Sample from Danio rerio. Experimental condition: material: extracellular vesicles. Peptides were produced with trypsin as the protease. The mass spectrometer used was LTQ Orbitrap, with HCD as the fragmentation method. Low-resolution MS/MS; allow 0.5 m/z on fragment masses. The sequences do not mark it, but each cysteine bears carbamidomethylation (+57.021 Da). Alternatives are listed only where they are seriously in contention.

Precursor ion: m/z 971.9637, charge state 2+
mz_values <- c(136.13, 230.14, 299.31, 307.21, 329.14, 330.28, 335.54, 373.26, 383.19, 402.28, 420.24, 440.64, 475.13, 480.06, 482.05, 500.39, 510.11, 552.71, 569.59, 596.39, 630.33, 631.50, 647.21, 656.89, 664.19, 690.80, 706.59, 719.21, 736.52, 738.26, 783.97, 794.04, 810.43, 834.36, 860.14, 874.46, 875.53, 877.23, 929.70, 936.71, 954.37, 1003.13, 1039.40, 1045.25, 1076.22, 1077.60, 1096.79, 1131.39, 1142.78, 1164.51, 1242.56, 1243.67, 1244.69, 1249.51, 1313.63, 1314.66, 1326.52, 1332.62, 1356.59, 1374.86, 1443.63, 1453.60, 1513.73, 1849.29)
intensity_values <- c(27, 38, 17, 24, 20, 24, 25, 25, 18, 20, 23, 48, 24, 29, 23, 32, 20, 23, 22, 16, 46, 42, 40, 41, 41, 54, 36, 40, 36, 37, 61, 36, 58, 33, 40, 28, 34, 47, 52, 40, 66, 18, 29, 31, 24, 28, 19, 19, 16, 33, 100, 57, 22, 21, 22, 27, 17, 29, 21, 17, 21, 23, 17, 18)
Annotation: 307.21 is y2, 420.24 is y3, 630.33 is y5, 929.70 is y8, 1242.56 is y11, 1356.59 is y12, 1443.63 is y13, 330.28 is b4, 500.39 is b6, 1313.63 is b14, 402.28 is y3-H2O, 383.19 is b5-H2O, 482.05 is b6-H2O, 373.26 is a5, 1243.67 is y11 iso1
Plausible peptides:
* NSAGAVSNPSEPSDPIICK, good, 90%
PTMs: only the fixed ones; Formula: C80H131N23O31S; Theoretical neutral mass: 1941.9102 Da; Precursor error: +1.4 ppm; Intensity explained: 25%; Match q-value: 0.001; Neutral mass: 1941.913 Da